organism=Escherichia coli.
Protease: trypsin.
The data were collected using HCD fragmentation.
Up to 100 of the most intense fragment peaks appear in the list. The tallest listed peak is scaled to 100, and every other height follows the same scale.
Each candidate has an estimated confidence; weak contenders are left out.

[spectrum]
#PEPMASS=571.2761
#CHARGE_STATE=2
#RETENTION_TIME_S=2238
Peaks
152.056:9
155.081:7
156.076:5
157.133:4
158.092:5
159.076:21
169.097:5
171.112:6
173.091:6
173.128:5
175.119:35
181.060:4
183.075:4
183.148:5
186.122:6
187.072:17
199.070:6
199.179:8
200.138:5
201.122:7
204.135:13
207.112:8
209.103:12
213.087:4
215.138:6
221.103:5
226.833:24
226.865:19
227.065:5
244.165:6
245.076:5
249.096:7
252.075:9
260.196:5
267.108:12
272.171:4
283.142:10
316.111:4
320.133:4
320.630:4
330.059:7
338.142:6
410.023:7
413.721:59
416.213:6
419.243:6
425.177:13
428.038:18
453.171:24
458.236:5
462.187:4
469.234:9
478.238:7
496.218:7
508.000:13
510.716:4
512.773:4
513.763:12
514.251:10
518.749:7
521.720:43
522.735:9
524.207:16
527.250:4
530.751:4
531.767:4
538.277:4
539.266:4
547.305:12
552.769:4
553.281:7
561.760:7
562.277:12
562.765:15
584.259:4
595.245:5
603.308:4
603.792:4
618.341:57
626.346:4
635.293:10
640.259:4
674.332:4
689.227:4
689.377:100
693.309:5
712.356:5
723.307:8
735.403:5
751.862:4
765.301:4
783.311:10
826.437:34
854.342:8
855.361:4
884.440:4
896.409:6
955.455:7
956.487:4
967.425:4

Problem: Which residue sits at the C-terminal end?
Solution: R, arginine.

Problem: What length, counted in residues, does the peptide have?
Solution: The peptide has 10 residues.

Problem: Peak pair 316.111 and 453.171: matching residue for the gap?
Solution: Difference 137.060, in line with histidine (H) (residue mass 137.059).

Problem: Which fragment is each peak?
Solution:
- 158.092: y1-17
- 159.076: a2
- 175.119: y1
- 187.072: b2
- 209.103: int(HA)
- 249.096: int(EH-18)
- 267.108: int(EH)
- 316.111: b3
- 413.721: y7^2
- 419.243: y3
- 425.177: a4
- 453.171: b4
- 469.234: y8-18^2
- 478.238: y8^2
- 496.218: a5
- 513.763: y9^2
- 524.207: b5
- 547.305: y4
- 562.277: p-18^2
- 562.765: p-17^2
- 595.245: b6
- 618.341: y5
- 689.377: y6
- 723.307: b7
- 826.437: y7
- 854.342: b8
- 967.425: b9

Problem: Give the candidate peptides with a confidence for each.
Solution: DAEHAAQMLR
Confidence: 99%